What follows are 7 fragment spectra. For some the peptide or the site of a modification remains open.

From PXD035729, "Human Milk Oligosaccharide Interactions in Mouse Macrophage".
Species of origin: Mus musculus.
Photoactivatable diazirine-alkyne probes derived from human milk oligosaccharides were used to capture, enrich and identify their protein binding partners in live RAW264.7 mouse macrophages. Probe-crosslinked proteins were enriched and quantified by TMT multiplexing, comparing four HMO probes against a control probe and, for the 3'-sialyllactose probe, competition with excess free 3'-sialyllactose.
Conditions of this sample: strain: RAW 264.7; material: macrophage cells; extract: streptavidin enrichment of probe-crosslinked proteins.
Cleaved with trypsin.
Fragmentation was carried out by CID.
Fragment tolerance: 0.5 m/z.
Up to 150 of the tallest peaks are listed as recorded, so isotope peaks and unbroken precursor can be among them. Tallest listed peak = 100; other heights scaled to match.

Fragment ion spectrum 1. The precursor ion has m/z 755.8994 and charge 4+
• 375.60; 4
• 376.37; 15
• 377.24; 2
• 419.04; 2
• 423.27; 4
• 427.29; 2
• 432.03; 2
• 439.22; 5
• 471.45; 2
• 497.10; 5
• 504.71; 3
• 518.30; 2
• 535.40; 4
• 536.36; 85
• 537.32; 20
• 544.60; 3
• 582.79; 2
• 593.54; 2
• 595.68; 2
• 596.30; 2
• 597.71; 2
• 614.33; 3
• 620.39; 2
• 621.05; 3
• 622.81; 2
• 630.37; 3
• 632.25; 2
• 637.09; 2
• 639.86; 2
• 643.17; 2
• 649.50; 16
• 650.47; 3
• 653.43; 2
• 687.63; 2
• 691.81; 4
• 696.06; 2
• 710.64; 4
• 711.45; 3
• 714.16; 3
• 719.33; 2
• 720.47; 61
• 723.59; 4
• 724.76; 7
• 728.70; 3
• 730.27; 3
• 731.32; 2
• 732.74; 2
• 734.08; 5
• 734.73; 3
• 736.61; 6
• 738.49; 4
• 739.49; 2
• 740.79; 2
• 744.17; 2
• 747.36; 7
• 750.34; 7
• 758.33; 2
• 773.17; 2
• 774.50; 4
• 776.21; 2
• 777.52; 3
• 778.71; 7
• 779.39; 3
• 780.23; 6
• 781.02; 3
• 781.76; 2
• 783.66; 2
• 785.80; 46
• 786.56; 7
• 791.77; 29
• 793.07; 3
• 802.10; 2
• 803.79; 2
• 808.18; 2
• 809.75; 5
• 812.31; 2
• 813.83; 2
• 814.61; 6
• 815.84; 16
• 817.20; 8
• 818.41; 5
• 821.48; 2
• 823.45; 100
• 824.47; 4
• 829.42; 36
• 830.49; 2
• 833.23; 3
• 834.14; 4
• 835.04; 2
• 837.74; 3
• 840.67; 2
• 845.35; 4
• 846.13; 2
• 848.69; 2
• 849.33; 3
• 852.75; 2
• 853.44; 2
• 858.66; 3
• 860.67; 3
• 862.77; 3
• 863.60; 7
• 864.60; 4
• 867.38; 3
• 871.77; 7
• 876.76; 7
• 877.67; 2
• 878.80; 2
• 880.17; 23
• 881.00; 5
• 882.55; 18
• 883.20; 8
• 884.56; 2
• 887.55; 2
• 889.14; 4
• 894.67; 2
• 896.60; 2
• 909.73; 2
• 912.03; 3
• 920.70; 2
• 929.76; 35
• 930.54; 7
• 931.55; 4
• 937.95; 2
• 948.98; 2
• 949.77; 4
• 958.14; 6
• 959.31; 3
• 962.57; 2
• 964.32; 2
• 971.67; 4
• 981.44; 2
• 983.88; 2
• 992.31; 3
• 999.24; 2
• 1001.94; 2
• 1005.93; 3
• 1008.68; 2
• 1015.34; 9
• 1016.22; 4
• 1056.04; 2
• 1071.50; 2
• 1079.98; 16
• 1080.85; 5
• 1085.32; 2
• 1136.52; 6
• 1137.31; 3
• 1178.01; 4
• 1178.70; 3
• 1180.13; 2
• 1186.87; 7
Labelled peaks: y1 at 376.37, y1 isotope at 377.24, y2 at 536.36, y2 isotope at 537.32, y3 at 649.50, y3 isotope at 650.47, b16+++ at 720.47, b18+++ at 791.77, b11++ at 815.84, b19+++ at 829.42, y5 at 863.60, y5 isotope at 864.60, b12++ at 880.17, b20+++ or y20-H2O+++ at 882.55, b13++ at 929.76, b15++ at 1015.34, b16++ at 1079.98
Potential peptides:
#1 K[TMT6plex]AYWQVHMDQLEVGNELTLC[Carbamidomethyl]K[TMT6plex], probability 60%
#2 [TMT6plex]-KAYWQVHMDQLEVGNELTLC[Carbamidomethyl]K[TMT6plex], probability 35%
The site of the modification is ambiguous.

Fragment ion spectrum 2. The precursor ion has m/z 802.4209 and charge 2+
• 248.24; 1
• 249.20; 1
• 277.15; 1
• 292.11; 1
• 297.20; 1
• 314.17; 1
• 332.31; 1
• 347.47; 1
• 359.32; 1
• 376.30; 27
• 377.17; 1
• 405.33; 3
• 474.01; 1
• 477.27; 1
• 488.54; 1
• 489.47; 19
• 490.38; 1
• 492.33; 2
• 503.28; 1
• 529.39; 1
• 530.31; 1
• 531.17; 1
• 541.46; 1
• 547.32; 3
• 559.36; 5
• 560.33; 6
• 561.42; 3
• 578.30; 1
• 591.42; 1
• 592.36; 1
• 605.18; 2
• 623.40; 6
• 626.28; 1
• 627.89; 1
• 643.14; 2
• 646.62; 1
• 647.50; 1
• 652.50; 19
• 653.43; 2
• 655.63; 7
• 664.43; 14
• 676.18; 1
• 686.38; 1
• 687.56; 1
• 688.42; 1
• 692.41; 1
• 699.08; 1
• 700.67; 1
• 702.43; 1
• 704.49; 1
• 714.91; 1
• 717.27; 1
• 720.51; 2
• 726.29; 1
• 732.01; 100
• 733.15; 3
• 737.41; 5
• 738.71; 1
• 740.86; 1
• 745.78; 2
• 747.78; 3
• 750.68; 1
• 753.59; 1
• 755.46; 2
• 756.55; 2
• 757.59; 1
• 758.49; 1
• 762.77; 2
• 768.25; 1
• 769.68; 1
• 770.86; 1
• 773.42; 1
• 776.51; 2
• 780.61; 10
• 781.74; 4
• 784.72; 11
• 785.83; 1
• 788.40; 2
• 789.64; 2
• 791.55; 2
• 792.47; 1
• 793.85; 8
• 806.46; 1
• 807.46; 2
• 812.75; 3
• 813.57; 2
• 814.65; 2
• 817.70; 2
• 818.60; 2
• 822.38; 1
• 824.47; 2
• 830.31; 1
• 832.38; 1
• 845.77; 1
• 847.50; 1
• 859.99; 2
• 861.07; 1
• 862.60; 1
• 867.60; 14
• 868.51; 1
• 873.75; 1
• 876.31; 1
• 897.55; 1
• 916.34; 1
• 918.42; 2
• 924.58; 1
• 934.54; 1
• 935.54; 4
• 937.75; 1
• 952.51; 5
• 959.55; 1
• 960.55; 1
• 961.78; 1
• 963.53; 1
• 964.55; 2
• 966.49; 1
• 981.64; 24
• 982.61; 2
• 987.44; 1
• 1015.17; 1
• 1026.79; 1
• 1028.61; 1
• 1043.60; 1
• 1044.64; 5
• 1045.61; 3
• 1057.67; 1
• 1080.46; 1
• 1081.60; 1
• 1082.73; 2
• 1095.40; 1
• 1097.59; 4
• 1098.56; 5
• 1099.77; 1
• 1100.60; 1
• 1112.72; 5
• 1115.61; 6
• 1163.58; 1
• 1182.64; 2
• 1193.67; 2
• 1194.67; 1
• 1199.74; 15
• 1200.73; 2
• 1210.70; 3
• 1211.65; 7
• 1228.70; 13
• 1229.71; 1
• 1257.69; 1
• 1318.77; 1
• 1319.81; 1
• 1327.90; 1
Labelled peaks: y1 at 376.30, y1 isotope at 377.17, b3 at 405.33, y2 at 489.47, y2 isotope at 490.38, b4 at 492.33, b5 at 623.40, y3 at 652.50, y3 isotope at 653.43, y9++ at 664.43, b6-NH3 at 720.51, b6 at 737.41, y4 at 780.61, y4 isotope at 781.74, parent-H2O++ at 793.85, b7-NH3 at 807.46, b7 at 824.47, y5 at 867.60, y5 isotope at 868.51, b8-NH3 at 935.54, b8 at 952.51, y6-NH3 at 964.55, y6 at 981.64, y6 isotope at 982.61, b9-H2O at 1097.59, b9-NH3 at 1098.56, y7 at 1112.72, b9 at 1115.61, y8 at 1199.74, y8 isotope at 1200.73, b10-H2O at 1210.70, b10-NH3 at 1211.65, b10 at 1228.70, b10 isotope at 1229.71
Potential peptides:
#1 LYQSMNSQYLK[TMT6plex], probability 99%
Calculated mass: 1602.8279 Da; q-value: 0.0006; Protein's organism: Mus musculus

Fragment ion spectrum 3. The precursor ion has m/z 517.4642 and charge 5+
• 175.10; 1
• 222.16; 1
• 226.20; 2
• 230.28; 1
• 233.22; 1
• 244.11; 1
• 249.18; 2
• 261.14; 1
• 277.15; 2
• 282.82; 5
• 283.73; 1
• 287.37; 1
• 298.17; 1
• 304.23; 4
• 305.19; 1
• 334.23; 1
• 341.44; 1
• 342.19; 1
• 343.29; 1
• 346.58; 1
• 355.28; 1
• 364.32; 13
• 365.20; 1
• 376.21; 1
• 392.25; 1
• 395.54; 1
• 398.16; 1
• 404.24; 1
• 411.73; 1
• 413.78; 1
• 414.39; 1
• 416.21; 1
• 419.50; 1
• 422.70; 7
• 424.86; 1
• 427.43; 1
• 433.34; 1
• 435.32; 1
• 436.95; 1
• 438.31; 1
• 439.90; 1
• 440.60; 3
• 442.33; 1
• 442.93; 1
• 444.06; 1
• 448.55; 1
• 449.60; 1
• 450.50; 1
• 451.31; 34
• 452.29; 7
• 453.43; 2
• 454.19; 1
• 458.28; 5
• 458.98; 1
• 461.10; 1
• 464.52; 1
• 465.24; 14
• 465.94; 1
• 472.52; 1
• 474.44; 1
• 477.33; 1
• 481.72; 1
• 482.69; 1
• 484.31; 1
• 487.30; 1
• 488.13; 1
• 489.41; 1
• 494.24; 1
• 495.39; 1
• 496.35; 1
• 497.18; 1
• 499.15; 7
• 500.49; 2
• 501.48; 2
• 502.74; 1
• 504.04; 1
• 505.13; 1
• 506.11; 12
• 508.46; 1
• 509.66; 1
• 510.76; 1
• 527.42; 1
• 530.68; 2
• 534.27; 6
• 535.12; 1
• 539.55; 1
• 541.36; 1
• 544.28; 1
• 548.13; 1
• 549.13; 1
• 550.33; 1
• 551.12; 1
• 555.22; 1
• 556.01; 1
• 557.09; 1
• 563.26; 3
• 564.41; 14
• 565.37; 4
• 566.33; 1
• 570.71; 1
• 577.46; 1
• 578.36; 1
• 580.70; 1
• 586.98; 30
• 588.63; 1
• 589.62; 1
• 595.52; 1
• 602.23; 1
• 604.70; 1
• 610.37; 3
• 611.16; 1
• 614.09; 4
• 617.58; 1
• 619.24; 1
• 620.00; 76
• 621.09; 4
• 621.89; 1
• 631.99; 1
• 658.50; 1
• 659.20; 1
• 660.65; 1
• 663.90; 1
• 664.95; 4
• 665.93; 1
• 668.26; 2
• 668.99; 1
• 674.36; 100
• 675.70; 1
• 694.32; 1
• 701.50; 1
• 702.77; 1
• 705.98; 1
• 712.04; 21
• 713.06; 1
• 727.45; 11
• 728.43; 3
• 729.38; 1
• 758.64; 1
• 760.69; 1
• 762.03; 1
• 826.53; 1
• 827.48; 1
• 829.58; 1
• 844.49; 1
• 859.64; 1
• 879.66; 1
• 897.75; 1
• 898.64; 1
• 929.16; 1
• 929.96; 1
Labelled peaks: y3++ at 226.20, y4++ at 282.82, y2 at 304.23, y5++ at 364.32, y3 at 451.31, y3 isotope at 452.29, y4 at 564.41, y4 isotope at 565.37, b14+++ at 586.98, b15+++ at 620.00, b16+++ at 674.36, b17+++ at 712.04, y5 at 727.45, y5 isotope at 728.43
Potential peptides:
#1 [TMT6plex]-HVEVQVFGDHHGN[Deamidated]AVYLFER, probability 90%
Calculated mass: 2582.2869 Da; Protein's organism: Mus musculus

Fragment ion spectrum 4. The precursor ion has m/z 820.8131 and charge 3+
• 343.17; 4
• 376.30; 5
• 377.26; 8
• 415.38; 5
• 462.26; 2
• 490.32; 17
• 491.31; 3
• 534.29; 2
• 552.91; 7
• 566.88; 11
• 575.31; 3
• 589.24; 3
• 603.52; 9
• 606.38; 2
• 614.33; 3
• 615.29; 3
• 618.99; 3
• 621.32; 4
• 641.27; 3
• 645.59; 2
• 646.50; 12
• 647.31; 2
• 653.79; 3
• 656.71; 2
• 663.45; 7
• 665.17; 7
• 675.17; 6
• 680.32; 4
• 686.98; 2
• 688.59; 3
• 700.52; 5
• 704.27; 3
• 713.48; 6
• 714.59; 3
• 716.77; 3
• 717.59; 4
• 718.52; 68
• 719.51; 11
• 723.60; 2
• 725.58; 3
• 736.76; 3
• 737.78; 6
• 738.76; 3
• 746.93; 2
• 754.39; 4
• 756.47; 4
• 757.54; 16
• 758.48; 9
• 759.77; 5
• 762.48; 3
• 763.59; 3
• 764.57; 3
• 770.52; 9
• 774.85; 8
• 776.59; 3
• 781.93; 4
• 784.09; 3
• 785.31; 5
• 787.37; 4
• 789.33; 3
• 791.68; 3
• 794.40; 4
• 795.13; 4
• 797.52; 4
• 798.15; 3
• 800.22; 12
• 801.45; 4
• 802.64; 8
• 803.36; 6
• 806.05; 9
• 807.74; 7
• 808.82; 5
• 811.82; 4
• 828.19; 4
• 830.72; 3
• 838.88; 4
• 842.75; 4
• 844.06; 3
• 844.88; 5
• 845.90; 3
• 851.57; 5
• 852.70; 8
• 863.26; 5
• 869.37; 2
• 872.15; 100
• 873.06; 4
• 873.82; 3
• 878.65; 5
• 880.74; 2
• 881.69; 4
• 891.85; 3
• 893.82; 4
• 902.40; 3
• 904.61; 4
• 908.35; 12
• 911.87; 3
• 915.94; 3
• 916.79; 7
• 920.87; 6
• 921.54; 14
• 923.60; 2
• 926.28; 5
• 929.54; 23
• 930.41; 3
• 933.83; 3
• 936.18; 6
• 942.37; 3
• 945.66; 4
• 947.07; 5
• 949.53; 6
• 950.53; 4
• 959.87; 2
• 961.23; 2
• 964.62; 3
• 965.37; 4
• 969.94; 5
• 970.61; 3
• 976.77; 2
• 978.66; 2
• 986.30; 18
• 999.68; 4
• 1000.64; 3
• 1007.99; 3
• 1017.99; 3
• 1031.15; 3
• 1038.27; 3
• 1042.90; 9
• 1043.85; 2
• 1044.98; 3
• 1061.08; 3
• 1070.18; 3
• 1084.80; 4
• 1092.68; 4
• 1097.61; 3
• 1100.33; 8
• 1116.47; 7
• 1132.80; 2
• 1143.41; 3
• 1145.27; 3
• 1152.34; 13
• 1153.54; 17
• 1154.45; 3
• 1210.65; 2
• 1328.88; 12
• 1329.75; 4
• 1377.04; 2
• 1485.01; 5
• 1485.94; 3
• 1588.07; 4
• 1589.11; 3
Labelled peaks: y1 at 376.30, b1 at 377.26, y2 or b2 at 490.32, b6++ at 566.88, b3 at 603.52, y4 at 646.50, y4 isotope at 647.31, b4 at 718.52, b4 isotope at 719.51, b5-H2O or y5-NH3 at 757.54, b9++ at 770.52, y11++ at 872.15, b11++ at 908.35, y6 at 921.54, y12++ at 929.54, y13++ or b13++ at 986.30, y14++ at 1042.90, b6 at 1132.80, y9 at 1328.88, y9 isotope at 1329.75, b8 at 1377.04
Potential peptides:
#1 [TMT6plex]-FLIN[Deamidated]GK[TMT6plex]PFYFQGVNK[TMT6plex], probability 98%
Calculated mass: 2459.4185 Da; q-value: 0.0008; Protein's organism: Mus musculus

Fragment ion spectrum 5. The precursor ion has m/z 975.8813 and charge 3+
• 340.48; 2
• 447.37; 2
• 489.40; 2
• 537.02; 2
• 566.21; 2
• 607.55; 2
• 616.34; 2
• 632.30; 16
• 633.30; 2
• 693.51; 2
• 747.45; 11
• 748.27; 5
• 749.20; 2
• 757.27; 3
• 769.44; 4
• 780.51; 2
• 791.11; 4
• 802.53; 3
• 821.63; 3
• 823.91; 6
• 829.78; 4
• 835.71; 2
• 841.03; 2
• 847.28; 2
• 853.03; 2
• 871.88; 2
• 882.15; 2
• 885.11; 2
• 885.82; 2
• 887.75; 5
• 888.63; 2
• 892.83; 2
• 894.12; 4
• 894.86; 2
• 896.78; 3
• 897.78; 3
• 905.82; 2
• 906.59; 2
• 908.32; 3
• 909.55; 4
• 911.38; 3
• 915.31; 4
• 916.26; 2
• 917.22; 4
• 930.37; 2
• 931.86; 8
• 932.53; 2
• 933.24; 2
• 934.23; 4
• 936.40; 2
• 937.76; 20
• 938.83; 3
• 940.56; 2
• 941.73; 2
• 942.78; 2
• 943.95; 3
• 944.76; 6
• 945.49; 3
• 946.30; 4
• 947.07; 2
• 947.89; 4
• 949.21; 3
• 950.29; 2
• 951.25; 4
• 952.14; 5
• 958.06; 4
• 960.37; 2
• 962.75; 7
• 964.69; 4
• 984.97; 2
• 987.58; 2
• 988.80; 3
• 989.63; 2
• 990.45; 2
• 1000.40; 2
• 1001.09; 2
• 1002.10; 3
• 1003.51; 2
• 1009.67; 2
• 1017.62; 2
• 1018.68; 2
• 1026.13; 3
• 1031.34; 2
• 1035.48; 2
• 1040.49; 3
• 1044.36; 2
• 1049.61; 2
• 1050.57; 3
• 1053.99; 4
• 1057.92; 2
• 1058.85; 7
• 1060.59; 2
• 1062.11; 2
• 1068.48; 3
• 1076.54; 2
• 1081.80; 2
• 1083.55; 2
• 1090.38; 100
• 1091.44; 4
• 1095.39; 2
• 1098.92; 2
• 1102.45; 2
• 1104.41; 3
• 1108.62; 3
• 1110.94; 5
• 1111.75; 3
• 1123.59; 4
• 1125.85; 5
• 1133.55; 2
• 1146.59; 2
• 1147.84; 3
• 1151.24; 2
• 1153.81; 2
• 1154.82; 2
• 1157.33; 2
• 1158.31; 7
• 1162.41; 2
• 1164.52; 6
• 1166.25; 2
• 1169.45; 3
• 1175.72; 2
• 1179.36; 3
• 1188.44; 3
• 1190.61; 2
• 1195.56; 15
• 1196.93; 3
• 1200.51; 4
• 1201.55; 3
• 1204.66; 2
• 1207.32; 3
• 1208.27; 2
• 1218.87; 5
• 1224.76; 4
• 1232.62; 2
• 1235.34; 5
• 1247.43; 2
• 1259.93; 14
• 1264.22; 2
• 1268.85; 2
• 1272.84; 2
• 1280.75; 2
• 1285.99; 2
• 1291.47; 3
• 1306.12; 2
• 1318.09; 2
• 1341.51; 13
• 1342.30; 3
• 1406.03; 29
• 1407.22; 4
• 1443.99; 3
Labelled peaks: y5-H2O or b12-H2O++ at 632.30, y6 at 747.45, y6 isotope at 748.27, b22+++ at 937.76, b17++ at 1090.38, b19++ at 1195.56, b20++ at 1259.93, b12 at 1280.75, b21++ at 1341.51, b22++ at 1406.03
Potential peptides:
#1 ISVVQALVLTQQYHQLK[TMT6plex]PIEYEP, probability 99%
Calculated mass: 2924.6214 Da; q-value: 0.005; Protein's organism: Mus musculus

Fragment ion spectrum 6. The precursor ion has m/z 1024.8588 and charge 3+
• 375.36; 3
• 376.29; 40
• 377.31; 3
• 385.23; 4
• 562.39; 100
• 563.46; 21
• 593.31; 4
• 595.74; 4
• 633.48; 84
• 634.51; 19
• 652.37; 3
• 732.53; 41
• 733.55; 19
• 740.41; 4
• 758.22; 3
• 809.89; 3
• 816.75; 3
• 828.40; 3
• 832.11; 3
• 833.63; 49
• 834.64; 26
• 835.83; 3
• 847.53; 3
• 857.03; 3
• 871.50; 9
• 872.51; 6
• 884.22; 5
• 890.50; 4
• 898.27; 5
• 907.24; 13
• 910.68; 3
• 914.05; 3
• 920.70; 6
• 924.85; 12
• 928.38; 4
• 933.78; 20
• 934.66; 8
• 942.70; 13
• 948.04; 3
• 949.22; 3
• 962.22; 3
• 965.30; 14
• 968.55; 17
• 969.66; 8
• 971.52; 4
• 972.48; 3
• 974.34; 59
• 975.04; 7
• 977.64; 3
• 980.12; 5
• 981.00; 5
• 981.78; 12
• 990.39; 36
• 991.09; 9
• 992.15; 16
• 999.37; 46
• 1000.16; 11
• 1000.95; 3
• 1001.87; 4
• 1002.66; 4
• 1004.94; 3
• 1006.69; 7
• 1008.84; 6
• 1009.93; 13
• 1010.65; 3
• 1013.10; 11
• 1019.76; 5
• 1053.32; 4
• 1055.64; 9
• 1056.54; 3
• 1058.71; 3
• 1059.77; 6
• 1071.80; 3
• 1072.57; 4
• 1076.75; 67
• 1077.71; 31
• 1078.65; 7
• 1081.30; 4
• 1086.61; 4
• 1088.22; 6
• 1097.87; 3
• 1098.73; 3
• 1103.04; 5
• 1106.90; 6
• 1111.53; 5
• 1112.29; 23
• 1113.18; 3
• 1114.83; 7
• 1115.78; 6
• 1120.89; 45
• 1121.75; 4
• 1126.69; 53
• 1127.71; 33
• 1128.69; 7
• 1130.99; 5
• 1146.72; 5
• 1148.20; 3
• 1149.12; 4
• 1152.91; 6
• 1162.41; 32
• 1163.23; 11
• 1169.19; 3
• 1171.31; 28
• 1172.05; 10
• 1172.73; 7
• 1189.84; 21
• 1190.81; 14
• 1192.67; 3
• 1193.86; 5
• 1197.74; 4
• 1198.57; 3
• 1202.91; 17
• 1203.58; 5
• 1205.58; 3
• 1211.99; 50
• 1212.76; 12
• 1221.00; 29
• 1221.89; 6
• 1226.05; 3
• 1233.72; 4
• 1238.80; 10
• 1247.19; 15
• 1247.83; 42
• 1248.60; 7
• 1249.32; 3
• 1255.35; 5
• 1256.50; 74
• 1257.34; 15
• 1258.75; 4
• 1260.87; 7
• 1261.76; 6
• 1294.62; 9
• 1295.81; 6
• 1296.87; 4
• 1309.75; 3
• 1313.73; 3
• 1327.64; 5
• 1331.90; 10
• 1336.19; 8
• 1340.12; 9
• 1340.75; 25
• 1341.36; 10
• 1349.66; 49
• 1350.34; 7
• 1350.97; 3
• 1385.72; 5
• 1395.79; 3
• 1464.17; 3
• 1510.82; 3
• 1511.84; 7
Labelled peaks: b3 or y1 at 376.29, y2 at 562.39, y2 isotope at 563.46, y3 at 633.48, y3 isotope at 634.51, y4 at 732.53, y4 isotope at 733.55, y5 at 833.63, y5 isotope at 834.64, b18++ at 907.24, b19++ at 942.70, b8 at 968.55, b8 isotope at 969.66, y17++ at 974.34, b20++ at 999.37, y6-NH3 at 1002.66, y18++ at 1009.93, y6 at 1019.76, b9 at 1055.64, b9 isotope at 1056.54, y7-H2O at 1058.71, y7 at 1076.75, y7 isotope at 1077.71, b22++ at 1120.89, b10 at 1126.69, b10 isotope at 1127.71, b23++ at 1171.31, y8 at 1189.84, y8 isotope at 1190.81, b24++ at 1221.00, b25-H2O++ at 1247.19, b25++ at 1256.50, y9 at 1260.87, y9 isotope at 1261.76, b12 at 1294.62, b12 isotope at 1295.81, b13 at 1395.79, b14 at 1510.82
Potential peptides:
#1 YVLTGRYDSAPATDGSGTALGWTVAWK[TMT6plex], probability 99%
Calculated mass: 3071.5555 Da; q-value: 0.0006; Protein's organism: Streptomyces avidinii

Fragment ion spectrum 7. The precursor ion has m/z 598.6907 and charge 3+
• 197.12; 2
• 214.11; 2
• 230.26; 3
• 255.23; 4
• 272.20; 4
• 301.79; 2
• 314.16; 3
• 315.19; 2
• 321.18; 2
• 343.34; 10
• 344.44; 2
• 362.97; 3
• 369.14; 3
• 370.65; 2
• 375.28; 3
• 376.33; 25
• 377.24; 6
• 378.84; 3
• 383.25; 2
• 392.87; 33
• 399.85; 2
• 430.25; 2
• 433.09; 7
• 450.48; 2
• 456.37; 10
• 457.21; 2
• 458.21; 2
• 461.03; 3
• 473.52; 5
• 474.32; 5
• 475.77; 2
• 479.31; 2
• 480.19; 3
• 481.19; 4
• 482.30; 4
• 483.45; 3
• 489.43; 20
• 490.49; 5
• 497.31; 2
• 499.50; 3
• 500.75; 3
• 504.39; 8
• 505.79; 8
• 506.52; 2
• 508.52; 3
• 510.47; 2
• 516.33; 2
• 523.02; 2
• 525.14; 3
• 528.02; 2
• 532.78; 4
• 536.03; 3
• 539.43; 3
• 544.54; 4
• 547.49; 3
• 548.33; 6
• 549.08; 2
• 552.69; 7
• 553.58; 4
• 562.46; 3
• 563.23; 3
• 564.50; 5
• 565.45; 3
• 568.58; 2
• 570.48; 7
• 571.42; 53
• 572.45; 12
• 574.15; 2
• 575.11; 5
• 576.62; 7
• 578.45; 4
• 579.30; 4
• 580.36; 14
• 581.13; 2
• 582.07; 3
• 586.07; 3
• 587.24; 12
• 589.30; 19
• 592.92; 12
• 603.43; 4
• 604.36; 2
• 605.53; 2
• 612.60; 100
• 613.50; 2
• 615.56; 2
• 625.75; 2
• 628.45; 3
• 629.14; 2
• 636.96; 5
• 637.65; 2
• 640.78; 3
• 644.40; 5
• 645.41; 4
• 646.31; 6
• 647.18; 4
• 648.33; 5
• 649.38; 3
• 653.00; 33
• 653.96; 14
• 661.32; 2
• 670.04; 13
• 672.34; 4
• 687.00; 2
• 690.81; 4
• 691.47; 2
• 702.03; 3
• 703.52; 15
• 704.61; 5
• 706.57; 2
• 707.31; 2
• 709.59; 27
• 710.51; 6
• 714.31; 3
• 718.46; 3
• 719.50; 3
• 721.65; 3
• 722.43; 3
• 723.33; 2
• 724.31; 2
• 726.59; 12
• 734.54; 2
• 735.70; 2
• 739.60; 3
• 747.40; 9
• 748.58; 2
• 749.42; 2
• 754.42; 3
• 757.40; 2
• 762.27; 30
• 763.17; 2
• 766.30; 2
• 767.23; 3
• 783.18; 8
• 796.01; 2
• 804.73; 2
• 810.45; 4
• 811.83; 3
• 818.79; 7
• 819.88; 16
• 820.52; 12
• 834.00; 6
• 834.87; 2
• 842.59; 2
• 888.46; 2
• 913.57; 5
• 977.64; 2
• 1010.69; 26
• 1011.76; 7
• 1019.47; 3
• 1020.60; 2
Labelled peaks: y2 at 272.20, b1 at 343.34, b5++ at 392.87, b2 at 456.37, b2 isotope at 457.21, b3 at 571.42, b3 isotope at 572.45, parent-H2O+++ at 592.92, y11++ at 612.60, y12++ at 670.04, y6 at 703.52, y6 isotope at 704.61, y13++ at 726.59, b12++ at 762.27, y8 at 913.57, y9 at 1010.69, y9 isotope at 1011.76
Potential peptides:
#1 [TMT6plex]-ILN[Deamidated]GRPPLGFLNPR, probability 98%
Calculated mass: 1793.0515 Da